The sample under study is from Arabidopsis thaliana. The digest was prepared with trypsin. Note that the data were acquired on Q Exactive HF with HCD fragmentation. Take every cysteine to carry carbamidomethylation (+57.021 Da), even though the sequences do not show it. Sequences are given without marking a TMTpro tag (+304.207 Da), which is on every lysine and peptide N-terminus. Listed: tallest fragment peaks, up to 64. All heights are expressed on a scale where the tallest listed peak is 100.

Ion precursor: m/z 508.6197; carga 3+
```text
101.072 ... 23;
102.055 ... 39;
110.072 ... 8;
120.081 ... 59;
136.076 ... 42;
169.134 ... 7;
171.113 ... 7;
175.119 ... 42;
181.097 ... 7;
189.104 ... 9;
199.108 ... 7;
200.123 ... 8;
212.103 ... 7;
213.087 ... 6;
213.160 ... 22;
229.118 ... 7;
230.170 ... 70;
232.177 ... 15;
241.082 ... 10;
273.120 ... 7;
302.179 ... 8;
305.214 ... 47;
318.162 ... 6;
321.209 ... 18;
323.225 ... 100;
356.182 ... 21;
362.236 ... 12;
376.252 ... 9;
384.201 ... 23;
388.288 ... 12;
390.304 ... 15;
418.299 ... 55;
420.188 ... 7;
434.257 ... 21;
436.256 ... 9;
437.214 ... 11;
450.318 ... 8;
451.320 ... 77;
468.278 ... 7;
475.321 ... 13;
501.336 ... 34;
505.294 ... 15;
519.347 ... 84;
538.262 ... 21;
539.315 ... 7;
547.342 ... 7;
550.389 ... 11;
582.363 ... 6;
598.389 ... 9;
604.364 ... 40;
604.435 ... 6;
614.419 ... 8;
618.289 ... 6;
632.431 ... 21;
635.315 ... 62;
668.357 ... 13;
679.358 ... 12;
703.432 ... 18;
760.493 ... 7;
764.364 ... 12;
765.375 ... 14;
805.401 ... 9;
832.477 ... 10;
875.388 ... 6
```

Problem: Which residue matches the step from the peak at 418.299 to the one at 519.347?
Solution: Difference 101.048, in line with threonine (T) (residue mass 101.048).

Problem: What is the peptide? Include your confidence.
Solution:
1) LTIQEPTFDR, 99%

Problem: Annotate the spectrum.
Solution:
175.12 y1+
437.21 y3+
538.26 y4+
635.32 y5+
318.16 y5++
764.36 y6+
418.30 b1+
519.35 b2+
632.43 b3+
760.49 b4+
273.12 y2-NH3+
420.19 y3-NH3+
618.29 y5-NH3+
875.39 y7-NH3+
501.34 b2-H2O+
614.42 b3-H2O+
390.30 a1+
604.44 a3+
101.07 imm(Q)
102.06 imm(E)
120.08 imm(F)
305.21 intact tag

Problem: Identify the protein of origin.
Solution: Aminopeptidase (Q9LT83), residues 253 to 262; number of other genes with the same peptide: 3.

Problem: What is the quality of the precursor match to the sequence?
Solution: The deviation from the calculated m/z of 508.6178 is +3.7 ppm.

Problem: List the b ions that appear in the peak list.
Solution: b1, b2, b3 and b4.